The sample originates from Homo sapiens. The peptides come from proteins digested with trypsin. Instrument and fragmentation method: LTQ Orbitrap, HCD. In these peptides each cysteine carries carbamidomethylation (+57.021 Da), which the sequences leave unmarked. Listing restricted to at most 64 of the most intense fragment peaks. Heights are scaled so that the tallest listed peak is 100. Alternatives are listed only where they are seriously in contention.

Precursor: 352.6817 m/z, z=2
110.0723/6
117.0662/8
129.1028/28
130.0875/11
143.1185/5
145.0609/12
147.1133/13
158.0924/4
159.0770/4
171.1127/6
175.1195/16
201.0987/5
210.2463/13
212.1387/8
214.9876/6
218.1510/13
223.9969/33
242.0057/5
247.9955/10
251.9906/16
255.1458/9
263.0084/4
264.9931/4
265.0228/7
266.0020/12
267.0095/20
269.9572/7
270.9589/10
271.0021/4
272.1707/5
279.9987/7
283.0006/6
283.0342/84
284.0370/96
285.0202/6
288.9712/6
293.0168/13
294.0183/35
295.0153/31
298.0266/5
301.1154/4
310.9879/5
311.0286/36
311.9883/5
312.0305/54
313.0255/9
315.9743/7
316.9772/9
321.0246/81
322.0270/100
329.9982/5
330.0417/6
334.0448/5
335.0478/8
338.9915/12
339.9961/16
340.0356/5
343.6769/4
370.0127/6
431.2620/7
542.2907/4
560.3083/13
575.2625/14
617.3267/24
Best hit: SGENVAK (prob. 90%)
PTMs: none | Chemical formula: C28H49N9O12 | Mass error: -1.7 ppm | Share of listed intensity explained: 13% | Bond coverage: 5 of 6 | Neutral mass: 703.349 Da
Ion assignments: 147.1133 (y1) | 218.1510 (y2) | 431.2620 (y4) | 560.3083 (y5) | 617.3267 (y6) | 145.0609 (b2) | 129.1028 (y1-H2O) | 130.0875 (y1-NH3) | 542.2907 (y5-H2O) | 117.0662 (a2) | 343.6769 (precursor-H2O^2)